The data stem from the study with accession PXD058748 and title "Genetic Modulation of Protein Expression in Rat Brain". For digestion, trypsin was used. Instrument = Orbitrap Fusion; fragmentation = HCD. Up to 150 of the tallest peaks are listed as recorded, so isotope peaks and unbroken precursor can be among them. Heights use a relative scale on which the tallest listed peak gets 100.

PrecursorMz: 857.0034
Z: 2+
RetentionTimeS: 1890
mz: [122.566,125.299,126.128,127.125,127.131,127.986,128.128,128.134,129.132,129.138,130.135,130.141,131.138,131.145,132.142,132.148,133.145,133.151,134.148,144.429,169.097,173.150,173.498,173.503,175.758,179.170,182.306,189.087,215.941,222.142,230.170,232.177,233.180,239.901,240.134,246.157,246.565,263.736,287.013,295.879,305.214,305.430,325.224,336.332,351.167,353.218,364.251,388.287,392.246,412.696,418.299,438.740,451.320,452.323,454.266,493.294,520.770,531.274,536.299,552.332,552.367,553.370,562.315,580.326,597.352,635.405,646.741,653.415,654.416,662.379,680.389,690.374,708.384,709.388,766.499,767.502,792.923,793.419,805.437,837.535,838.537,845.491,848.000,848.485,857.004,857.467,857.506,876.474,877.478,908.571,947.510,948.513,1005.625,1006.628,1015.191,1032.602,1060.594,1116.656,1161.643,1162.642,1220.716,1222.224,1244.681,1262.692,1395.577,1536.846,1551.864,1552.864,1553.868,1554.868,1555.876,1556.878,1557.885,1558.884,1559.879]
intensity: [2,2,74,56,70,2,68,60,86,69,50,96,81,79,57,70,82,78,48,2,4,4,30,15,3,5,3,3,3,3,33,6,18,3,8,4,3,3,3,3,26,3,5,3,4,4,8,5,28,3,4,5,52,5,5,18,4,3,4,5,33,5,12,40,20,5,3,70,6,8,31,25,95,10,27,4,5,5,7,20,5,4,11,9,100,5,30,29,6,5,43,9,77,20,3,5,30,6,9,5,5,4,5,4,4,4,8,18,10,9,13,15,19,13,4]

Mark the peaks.
- 126.13: tag reporter
- 127.13: tag reporter
- 127.13: tag reporter
- 128.13: tag reporter
- 128.13: tag reporter
- 129.13: tag reporter
- 129.14: tag reporter
- 130.14: tag reporter
- 130.14: tag reporter
- 131.14: tag reporter
- 131.15: tag reporter
- 132.14: tag reporter
- 132.15: tag reporter
- 133.15: tag reporter
- 133.15: tag reporter
- 134.15: tag reporter
- 169.10: internal PA
- 189.09: internal TS
- 240.13: internal PAA
- 305.21: whole tag
- 353.22: internal PAAI
- 364.25: a1
- 392.25: b1
- 451.32: y1
- 452.32: y1 13C
- 454.27: internal PAAIT
- 493.29: b2
- 552.33: a3
- 552.37: y2
- 553.37: y2 13C
- 562.32: b3-H2O
- 580.33: b3
- 635.41: y3-H2O
- 653.42: y3
- 654.42: y3 13C
- 680.39: a4
- 690.37: b4-H2O
- 708.38: b4
- 709.39: b4 13C
- 766.50: y4
- 767.50: y4 13C
- 805.44: b5
- 837.54: y5
- 838.54: y5 13C
- 848.00: prec-H2O^2+
- 848.49: prec-NH3^2+
- 857.00: prec^2+
- 857.51: prec^2+ 13C
- 876.47: b6
- 877.48: b6 13C
- 908.57: y6
- 947.51: b7
- 948.51: b7 13C
- 1005.63: y7
- 1006.63: y7 13C
- 1032.60: a8
- 1060.59: b8
- 1116.66: y8-NH3
- 1161.64: b9
- 1162.64: b9 13C
- 1220.72: y9
- 1244.68: b10-H2O
- 1262.69: b10

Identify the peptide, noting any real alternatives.
[TMTpro]-STSQPAAITTK[TMTpro], high

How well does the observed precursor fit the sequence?
Compared with the calculated m/z (857.0055), the error amounts to -2.5 ppm.

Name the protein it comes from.
SMEK homolog 1 (Ppp4r3a, A0A8I6AS21), residues 787 to 797.

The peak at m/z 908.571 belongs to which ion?
The peak at m/z 908.571 comes from y6, that is, the last 6 residues (AAITTK), charge 1+.